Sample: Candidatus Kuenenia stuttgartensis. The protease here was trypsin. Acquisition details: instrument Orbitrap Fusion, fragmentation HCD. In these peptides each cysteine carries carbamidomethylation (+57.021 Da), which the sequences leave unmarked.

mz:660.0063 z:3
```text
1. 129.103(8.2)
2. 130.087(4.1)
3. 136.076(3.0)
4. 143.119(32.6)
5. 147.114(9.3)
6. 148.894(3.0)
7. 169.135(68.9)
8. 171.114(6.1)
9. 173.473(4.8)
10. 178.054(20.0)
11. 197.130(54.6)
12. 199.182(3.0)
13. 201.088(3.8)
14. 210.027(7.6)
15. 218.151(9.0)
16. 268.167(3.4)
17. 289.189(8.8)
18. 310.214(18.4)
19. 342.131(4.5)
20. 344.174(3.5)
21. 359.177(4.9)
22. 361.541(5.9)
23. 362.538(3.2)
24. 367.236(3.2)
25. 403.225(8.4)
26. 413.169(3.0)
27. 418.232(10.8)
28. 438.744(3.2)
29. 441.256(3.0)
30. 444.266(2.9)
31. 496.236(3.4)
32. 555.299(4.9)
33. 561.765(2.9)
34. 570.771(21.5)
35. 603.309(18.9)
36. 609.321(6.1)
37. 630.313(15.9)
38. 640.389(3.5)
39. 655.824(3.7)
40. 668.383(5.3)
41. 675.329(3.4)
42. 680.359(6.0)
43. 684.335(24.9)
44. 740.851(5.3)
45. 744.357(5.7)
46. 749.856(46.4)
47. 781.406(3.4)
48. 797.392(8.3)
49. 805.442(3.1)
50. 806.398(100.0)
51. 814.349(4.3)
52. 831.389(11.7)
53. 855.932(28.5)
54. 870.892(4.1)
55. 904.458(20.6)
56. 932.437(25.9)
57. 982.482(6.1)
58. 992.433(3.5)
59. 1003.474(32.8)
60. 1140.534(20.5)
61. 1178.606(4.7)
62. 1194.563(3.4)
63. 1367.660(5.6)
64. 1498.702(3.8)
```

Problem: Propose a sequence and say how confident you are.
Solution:
1. GIPVIMGGIHATSNPDEAAK [99%]

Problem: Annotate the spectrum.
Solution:
147.114 y_1
218.151 y_2
289.189 y_3
418.232 y_4
630.313 y_6
744.357 y_7
831.389 y_8
932.437 y_9
1003.474 y_10
1140.534 y_11
570.771 y_11++
655.824 y_13++
1367.660 y_14
684.335 y_14++
1498.702 y_15
749.856 y_15++
806.398 y_16++
855.932 y_17++
904.458 y_18++
603.309 y_18+++
171.114 b_2
268.167 b_3
367.236 b_4
668.383 b_7
129.103 y_1-H2O
130.087 y_1-NH3
561.765 y_11-H2O++
675.329 y_14-H2O++
740.851 y_15-H2O++
797.392 y_16-H2O++
143.119 a_2
640.389 a_7
169.135 int PV-CO
197.130 int PV
201.088 int EA
310.214 int IPV
342.131 int PDE
359.177 int IMGG
413.169 int PDEA
441.256 int PVIM
555.299 int PVIMGG